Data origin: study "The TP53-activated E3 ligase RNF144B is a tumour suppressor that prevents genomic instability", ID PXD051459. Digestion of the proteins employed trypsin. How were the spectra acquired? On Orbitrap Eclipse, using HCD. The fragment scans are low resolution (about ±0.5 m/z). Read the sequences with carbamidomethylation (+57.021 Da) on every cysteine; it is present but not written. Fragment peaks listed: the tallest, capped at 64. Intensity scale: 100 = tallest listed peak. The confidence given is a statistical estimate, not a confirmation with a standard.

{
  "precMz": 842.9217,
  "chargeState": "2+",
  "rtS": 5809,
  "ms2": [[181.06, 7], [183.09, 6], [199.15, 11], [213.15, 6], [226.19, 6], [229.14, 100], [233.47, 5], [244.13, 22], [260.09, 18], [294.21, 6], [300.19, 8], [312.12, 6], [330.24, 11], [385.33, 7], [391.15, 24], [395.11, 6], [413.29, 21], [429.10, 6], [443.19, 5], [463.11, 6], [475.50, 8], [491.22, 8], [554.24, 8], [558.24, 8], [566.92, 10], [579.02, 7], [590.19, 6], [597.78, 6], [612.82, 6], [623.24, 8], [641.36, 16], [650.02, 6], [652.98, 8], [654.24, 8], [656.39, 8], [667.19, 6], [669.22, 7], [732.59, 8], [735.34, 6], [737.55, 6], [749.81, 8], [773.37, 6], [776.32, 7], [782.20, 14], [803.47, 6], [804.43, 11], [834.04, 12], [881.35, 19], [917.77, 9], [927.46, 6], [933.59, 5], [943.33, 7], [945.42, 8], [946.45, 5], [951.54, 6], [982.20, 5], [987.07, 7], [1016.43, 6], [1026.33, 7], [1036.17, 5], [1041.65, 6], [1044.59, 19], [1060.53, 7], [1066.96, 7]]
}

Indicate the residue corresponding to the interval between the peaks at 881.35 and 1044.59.
The step is 163.24; tyrosine (Y) has residue mass 163.06 and matches it.

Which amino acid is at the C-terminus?
Leucine or isoleucine (L/I)

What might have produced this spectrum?
VCMVYDLYPTLTPL
Probability: 0.99

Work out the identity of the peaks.
229.14: y2
391.15: b3
1044.59: b8
881.35: b7
260.09: b2
641.36: y6
834.04: p-H2O²⁺
330.24: y3
804.43: y7
1016.43: a8
443.19: y4